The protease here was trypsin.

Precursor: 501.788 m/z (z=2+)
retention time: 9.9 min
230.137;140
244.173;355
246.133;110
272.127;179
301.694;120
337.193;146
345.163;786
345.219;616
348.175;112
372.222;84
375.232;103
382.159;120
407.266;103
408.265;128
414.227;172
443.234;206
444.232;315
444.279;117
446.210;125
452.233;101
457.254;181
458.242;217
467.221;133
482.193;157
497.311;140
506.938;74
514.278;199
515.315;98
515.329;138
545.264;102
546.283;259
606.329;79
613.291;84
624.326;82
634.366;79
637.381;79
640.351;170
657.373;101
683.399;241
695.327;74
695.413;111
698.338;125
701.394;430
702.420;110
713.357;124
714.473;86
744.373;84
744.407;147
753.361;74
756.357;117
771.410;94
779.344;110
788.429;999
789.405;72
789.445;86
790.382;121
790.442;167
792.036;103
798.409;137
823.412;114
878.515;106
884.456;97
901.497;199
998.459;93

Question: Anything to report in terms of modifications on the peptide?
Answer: No modifications to list.

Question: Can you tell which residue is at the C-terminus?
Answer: K, that is, lysine.

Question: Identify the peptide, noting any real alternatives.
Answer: TLSWAVTPK (very strong, 99%)

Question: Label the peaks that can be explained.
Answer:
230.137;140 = unknown
244.173;355 = unknown
246.133;110 = unknown
272.127;179 = unknown
301.694;120 = unknown
337.193;146 = unknown
345.163;786 = unknown
345.219;616 = unknown
348.175;112 = unknown
372.222;84 = unknown
375.232;103 = unknown
382.159;120 = unknown
407.266;103 = unknown
408.265;128 = unknown
414.227;172 = unknown
443.234;206 = unknown
444.232;315 = unknown
444.279;117 = y4
446.210;125 = unknown
452.233;101 = unknown
457.254;181 = unknown
458.242;217 = unknown
467.221;133 = unknown
482.193;157 = unknown
497.311;140 = y5-H2O
506.938;74 = unknown
514.278;199 = unknown
515.315;98 = y5
515.329;138 = unknown
545.264;102 = unknown
546.283;259 = unknown
606.329;79 = unknown
613.291;84 = unknown
624.326;82 = unknown
634.366;79 = unknown
637.381;79 = unknown
640.351;170 = b6-H2O
657.373;101 = unknown
683.399;241 = unknown
695.327;74 = unknown
695.413;111 = unknown
698.338;125 = unknown
701.394;430 = y6
702.420;110 = unknown
713.357;124 = unknown
714.473;86 = unknown
744.373;84 = unknown
744.407;147 = unknown
753.361;74 = unknown
756.357;117 = unknown
771.410;94 = y7-NH3
779.344;110 = unknown
788.429;999 = y7
789.405;72 = unknown
789.445;86 = unknown
790.382;121 = unknown
790.442;167 = unknown
792.036;103 = unknown
798.409;137 = unknown
823.412;114 = unknown
878.515;106 = unknown
884.456;97 = unknown
901.497;199 = y8
998.459;93 = unknown